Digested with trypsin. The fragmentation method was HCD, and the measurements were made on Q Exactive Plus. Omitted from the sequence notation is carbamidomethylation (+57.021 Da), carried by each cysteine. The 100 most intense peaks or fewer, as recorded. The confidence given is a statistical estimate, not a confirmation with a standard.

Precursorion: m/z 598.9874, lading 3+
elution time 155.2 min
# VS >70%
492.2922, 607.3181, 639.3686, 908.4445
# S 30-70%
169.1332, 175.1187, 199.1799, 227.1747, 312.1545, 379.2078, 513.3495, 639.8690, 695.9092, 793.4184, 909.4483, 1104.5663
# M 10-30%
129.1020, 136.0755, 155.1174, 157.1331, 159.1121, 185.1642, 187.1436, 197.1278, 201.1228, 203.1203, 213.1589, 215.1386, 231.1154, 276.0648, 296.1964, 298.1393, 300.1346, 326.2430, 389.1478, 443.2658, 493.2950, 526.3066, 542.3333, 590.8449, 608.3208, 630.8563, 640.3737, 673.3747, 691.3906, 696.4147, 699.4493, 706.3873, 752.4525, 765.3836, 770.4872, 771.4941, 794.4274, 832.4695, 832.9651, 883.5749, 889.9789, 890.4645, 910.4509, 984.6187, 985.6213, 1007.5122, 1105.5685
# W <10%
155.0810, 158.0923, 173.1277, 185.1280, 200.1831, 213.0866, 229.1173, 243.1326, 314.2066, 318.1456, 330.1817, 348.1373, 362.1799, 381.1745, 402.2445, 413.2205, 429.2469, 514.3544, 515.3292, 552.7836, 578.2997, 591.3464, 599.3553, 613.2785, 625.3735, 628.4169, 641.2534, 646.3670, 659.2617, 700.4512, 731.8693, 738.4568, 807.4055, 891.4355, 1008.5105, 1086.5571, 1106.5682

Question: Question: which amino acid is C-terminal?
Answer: The residue is arginine (R).

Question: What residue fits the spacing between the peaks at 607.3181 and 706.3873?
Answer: The two peaks differ by 99.0692; this matches valine (V), residue mass 99.0684.

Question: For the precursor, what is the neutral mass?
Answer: 1793.940 Da, which is the difference m/z − 1.00728 multiplied by 3.

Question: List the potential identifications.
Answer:
* IIVMSFPVDSVDIGFR, probability 99%

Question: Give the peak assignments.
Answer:
m/z 158.0923: y1-NH3
m/z 175.1187: y1
m/z 199.1799: a2
m/z 200.1831: a2 isotope
m/z 227.1747: b2
m/z 300.1346: int(VMS-H2O)
m/z 312.1545: int(PVD)
m/z 318.1456: int(VMS)
m/z 326.2430: b3
m/z 362.1799: y3-NH3
m/z 379.2078: y3
m/z 492.2922: y4
m/z 493.2950: y4 isotope
m/z 526.3066: b5-H2O
m/z 552.7836: y10++
m/z 607.3181: y5
m/z 608.3208: y5 isotope
m/z 613.2785: int(PVDSVD)
m/z 673.3747: b6-H2O
m/z 706.3873: y6
m/z 793.4184: y7
m/z 794.4274: y7 isotope
m/z 908.4445: y8
m/z 909.4483: y8 isotope
m/z 910.4509: y8 2nd isotope
m/z 1007.5122: y9
m/z 1008.5105: y9 isotope
m/z 1086.5571: y10-H2O
m/z 1104.5663: y10
m/z 1105.5685: y10 isotope
m/z 1106.5682: y10 2nd isotope

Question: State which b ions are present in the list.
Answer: b2 and b3.